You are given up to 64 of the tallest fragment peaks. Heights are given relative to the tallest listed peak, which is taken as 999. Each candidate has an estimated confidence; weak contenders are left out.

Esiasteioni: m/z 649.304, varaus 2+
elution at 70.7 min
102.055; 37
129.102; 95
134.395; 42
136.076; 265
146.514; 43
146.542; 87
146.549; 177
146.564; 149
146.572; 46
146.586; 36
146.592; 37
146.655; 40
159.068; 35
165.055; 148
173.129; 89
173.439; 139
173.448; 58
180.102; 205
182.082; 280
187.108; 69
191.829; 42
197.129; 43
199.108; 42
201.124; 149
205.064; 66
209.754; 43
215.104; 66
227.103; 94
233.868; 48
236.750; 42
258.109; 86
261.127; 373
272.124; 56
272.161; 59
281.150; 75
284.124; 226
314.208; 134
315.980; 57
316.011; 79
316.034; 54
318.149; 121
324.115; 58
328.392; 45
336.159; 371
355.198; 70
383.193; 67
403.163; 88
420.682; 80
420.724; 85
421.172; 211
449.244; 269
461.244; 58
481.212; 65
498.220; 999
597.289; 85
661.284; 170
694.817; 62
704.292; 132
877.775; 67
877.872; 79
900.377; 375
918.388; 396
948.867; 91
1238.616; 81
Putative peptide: QEYPEGVDVVY, probability 0.99
Elemental formula: C59H84N12O21
Calculated monoisotopic mass: 1296.5874 Da
Share of listed intensity explained: 42%
Backbone bonds with an ion: 6 of 10
Protein's organism: Homo sapiens
Measured neutral mass: 1296.593 Da
Fragment ions:
  102.055 imm. E
  136.076 imm. Y
  182.082 y1
  258.109 b2
  272.124 internal GVD
  281.150 y2
  284.124 internal PEG
  383.193 internal PEGV
  403.163 b3-H2O
  421.172 b3
  498.220 internal PEGVD
  597.289 internal PEGVDV
  704.292 b6
  900.377 b8-H2O
  918.388 b8

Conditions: Organism(s): Homo sapiens. No protease digestion was performed before the peptides were measured. Recorded on Orbitrap Fusion.